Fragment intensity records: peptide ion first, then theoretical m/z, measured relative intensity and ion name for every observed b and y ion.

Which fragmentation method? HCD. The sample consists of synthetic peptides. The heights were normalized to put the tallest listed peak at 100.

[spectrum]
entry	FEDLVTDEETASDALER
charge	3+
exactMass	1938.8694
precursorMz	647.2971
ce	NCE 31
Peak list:
[175.119, 100%] (y1+)
[277.118, 11%] (b2+)
[302.158, 38%] (y5++)
[304.162, 17%] (y2+)
[345.674, 6%] (y6++)
[392.145, 26%] (b3+)
[417.246, 16%] (y3+)
[431.717, 2%] (y8++)
[488.283, 42%] (y4+)
[603.310, 59%] (y5+)
[618.273, 7%] (y11++)
[690.342, 80%] (y6+)
[705.345, 33%] (b6+)
[761.379, 18%] (y7+)
[832.386, 8%] (y15++)
[862.427, 18%] (y8+)
[949.415, 3%] (b8+)
[991.469, 16%] (y9+)
[1120.512, 3%] (y10+)

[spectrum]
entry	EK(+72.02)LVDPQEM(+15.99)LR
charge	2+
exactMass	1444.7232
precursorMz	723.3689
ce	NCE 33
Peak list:
[175.119, 12%] (y1+)
[288.203, 2%] (y2+)
[330.166, 45%] (b2+)
[395.200, 11%] (y6++)
[435.238, 4%] (y3+)
[443.250, 29%] (b3+)
[564.281, 4%] (y4+)
[657.345, 2%] (b5+)
[692.340, 3%] (y5+)
[789.392, 100%] (y6+)
[904.419, 43%] (y7+)
[1003.488, 32%] (y8+)
[1116.572, 27%] (y9+)

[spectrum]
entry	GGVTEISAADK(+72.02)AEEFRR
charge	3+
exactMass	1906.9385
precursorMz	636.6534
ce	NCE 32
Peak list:
[115.050, 3%] (b2+)
[175.119, 24%] (y1+)
[214.119, 22%] (b3+)
[304.169, 4%] (y4++)
[315.166, 17%] (b4+)
[331.220, 3%] (y2+)
[444.209, 9%] (b5+)
[478.288, 7%] (y3+)
[504.267, 23%] (y7++)
[551.275, 2%] (b11++)
[557.293, 3%] (b6+)
[561.781, 2%] (y8++)
[597.299, 7%] (y9++)
[607.331, 17%] (y4+)
[632.818, 18%] (y10++)
[676.334, 83%] (y11++)
[715.362, 4%] (b8+)
[732.876, 100%] (y12++)
[797.397, 47%] (y13++)
[807.411, 3%] (y6+)
[847.921, 92%] (y14++)
[897.455, 1%] (y15++)
[1193.591, 3%] (y9+)
[1264.628, 1%] (y10+)

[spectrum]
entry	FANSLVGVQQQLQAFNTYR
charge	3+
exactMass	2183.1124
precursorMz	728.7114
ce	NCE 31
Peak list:
[175.119, 50%] (y1+)
[219.113, 13%] (b2+)
[220.119, 4%] (y3++)
[338.182, 2%] (y2+)
[350.674, 3%] (y5++)
[420.188, 16%] (b4+)
[439.230, 22%] (y3+)
[533.272, 23%] (b5+)
[553.273, 39%] (y4+)
[698.852, 16%] (y11++)
[700.341, 25%] (y5+)
[771.378, 40%] (y6+)
[788.430, 2%] (b8+)
[899.437, 100%] (y7+)
[1012.521, 48%] (y8+)
[1140.580, 24%] (y9+)
[1268.638, 11%] (y10+)
[1285.690, 12%] (b12+)
[1396.697, 2%] (y11+)
[1495.765, 5%] (y12+)

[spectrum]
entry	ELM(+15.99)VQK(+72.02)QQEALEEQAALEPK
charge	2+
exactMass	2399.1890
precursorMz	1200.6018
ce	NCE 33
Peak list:
[147.113, 11%] (y1+)
[243.134, 14%] (b2+)
[244.166, 100%] (y2+)
[373.208, 12%] (y3+)
[390.169, 73%] (b3+)
[486.292, 14%] (y4+)
[489.238, 8%] (b4+)
[557.329, 29%] (y5+)
[628.366, 25%] (y6+)
[756.425, 15%] (y7+)
[817.412, 22%] (b6+)
[885.468, 27%] (y8+)
[1014.501, 42%] (b17++)
[1014.510, 42%] (y9+)
[1127.594, 26%] (y10+)
[1198.631, 35%] (y11+)
[1327.674, 23%] (y12+)
[1455.733, 16%] (y13+)
[1583.791, 20%] (y14+)
[1783.907, 19%] (y15+)
[1911.966, 9%] (y16+)